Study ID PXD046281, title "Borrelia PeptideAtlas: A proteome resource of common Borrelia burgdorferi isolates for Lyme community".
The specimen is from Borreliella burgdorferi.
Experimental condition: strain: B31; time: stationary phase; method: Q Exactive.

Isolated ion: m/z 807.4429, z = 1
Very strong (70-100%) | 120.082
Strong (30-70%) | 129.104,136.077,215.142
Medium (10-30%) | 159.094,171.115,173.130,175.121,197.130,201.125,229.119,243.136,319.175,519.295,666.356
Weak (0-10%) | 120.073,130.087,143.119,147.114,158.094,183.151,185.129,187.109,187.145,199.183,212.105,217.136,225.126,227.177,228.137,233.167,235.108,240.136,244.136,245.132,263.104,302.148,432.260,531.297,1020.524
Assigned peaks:
y1: 175.121
y3: 319.175
y4: 432.260
y5: 519.295
y6: 666.356
immonium F: 120.082
Leading candidate: [+42.0106]-VFSISGR, almost certain
Monoisotopic mass: 806.4287 Da
Precursor mass error: +8.6 ppm
Intensity explained: 32%
Cleavages seen: 5 of 6
Precursor neutral mass: 806.436 Da